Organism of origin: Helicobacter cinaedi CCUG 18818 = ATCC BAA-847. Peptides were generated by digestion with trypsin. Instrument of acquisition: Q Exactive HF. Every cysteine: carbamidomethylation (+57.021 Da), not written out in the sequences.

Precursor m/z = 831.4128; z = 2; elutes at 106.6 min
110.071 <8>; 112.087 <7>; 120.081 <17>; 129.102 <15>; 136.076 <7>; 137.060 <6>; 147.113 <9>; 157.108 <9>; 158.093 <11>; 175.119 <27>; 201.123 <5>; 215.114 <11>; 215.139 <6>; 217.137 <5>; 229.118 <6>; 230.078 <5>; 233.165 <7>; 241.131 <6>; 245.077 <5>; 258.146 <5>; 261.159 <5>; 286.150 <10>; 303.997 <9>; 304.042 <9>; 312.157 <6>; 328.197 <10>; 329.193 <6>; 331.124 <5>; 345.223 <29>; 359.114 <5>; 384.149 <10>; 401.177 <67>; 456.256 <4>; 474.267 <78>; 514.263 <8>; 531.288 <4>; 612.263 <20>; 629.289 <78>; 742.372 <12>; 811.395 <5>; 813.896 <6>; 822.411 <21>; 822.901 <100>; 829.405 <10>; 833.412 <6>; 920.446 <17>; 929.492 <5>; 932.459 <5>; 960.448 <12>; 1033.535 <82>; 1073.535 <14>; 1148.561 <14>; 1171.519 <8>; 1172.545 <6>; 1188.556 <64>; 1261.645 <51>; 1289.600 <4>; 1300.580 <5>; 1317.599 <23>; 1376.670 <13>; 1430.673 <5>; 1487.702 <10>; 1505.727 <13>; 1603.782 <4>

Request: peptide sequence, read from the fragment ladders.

Precursor (2+) at m/z 831.4128: neutral mass 1660.811 Da.

y ions: C-terminus first, starting mass water plus a proton (19.018):
y1 175.119: +156.101 = R
y3 345.223: +170.104 = a gap (could be A + V, or G + L/I, in either order)
y4 474.267: +129.044 = E
y ion 833.412: +359.145 = a gap (residues unknown)
y ion 920.446: +87.034 = S
y ion 1033.535: +113.089 = L/I
y ion 1148.561: +115.026 = D
y ion 1261.645: +113.084 = L/I
y ion 1376.670: +115.025 = D
y ion 1505.727: +129.057 = E
From the final y ion to the whole peptide (MH+): 156.09 = R

Reading from the N-terminal end, the b series starts at a proton (1.007):
b2 286.150: +285.143 = a gap (could be E + R, or V + W, in either order)
b3 401.177: +115.027 = D
b4 514.263: +113.086 = L/I
b5 629.289: +115.026 = D
b6 742.372: +113.083 = L/I
b7 829.405: +87.033 = S
b8 960.448: +131.043 = M
b9 1073.535: +113.087 = L/I
b10 1188.556: +115.021 = D
b11 1317.599: +129.043 = E
b12 1430.673: +113.074 = L/I
b13 1487.702: +57.029 = G
MH+ less water exceeds the last b ion by 156.11, corresponding to R

The peptide REDIDISMLDELGR is the match, with a theoretical mass of 1660.809 Da. Note that the steps do not separate L from I.

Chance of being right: 99%
Fragment matches:
112.087	imm. R-NH3
157.108	y1-H2O
158.093	y1-NH3
175.119	y1
201.123	int(IS)
215.114	y2-NH3
229.118	int(DI)
245.077	int(ED)
286.150	b2
328.197	y3-NH3
345.223	y3
384.149	b3-NH3
401.177	b3
456.256	y4-H2O
474.267	y4
514.263	b4
612.263	b5-NH3
629.289	b5
742.372	b6
811.395	b7-H2O
822.411	parent-H2O++
822.901	parent-NH3++
829.405	b7
833.412	y7
920.446	y8
960.448	b8
1033.535	y9
1073.535	b9
1148.561	y10
1171.519	b10-NH3
1188.556	b10
1261.645	y11
1289.600	a11
1300.580	b11-NH3
1317.599	b11
1376.670	y12
1430.673	b12
1487.702	b13
1505.727	y13